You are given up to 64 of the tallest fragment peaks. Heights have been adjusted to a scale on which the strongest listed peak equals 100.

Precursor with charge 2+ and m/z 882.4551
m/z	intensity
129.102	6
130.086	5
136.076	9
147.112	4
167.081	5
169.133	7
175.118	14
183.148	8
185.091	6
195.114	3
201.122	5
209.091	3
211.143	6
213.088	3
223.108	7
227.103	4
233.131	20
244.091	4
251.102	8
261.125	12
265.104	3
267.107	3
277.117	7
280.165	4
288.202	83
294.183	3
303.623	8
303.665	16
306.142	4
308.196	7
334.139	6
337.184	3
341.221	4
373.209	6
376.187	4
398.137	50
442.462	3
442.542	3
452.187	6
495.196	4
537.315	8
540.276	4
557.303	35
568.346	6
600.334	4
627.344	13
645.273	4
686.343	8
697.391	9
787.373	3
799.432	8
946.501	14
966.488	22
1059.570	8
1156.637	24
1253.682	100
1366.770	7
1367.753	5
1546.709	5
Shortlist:
1. SYM[Oxidation]LPPLFLEPGDLR (99%)
Explained intensity: 74%; Backbone bonds with an ion: 11 of 14; Residues whose order the peaks leave open: S1-Y2, P11-D13
Annotated peaks:
136.076	immonium Y
175.118	y1
183.148	internal LP-28
195.114	internal PP
209.091	internal EP-18
211.143	internal LP
223.108	a2
227.103	internal EP
233.131	internal M[Oxidation]L-28
251.102	b2
261.125	internal M[Oxidation]L
288.202	y2
308.196	internal LPP
334.139	b3-64
398.137	b3
540.276	y5-17
557.303	y5
568.346	internal PPLFL
600.334	internal PLFLE
627.344	y11^2
686.343	y6
697.391	internal PPLFLE
799.432	y7
946.501	y8
1059.570	y9
1156.637	y10
1253.682	y11
1366.770	y12

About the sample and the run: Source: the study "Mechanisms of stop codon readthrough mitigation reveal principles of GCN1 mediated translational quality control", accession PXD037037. Organisms in this study: Caenorhabditis elegans and Homo sapiens. The protease used was trypsin. Mass spectrometer: Q Exactive HF. Fragmentation method: HCD.